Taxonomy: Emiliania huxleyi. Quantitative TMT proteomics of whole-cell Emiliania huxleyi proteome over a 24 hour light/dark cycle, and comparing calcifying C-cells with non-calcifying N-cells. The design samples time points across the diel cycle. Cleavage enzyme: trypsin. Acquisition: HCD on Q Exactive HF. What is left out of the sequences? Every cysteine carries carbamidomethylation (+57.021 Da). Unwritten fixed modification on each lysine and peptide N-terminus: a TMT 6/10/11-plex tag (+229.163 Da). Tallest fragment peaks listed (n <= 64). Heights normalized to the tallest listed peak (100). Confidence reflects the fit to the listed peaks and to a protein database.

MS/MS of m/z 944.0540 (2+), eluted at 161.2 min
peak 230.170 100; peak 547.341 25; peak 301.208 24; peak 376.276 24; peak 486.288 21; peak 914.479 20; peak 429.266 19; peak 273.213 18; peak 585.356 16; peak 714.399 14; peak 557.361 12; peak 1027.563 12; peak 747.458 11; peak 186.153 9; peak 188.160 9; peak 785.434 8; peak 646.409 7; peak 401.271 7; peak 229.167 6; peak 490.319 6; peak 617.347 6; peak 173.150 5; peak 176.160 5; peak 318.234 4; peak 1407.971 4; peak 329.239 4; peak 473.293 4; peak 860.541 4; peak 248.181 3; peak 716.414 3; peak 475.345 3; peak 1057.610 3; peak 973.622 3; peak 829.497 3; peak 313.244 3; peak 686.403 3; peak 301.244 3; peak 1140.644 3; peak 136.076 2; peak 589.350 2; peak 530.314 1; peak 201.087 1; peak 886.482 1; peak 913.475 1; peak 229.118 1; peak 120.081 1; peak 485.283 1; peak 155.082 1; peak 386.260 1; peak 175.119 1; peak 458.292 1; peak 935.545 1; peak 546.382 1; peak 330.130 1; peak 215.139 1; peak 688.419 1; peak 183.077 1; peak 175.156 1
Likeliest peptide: AQGVEAELITVGNK (99%)
Modifications: only the fixed ones | Calculated monoisotopic mass: 1886.0879 Da | Precursor error: +3.0 ppm | Intensity explained: 81% | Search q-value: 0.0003 | Neutral mass: 1886.093 Da
Ions assigned: intact tag (230.170); y(3) (547.341); b(1) (301.208); y(1) (376.276); b(3) (486.288); b(7) (914.479); b(2) (429.266); a(1) (273.213); b(4) (585.356); b(5) (714.399); a(4) (557.361); b(8) (1027.563); y(5) (747.458); b(6) (785.434); y(4) (646.409); a(2) (401.271); y(2) (490.319); y(2)-NH3 (473.293); y(6) (860.541); y(7) (973.622); a(5) (686.403); b(9) (1140.644); y(3)-NH3 (530.314); int. EA (201.087); a(7) (886.482); int. VE (229.118); a(3) (458.292); precursor-NH3^2 (935.545); int. EAE (330.130); int. IT (215.139); int. EA-H2O (183.077)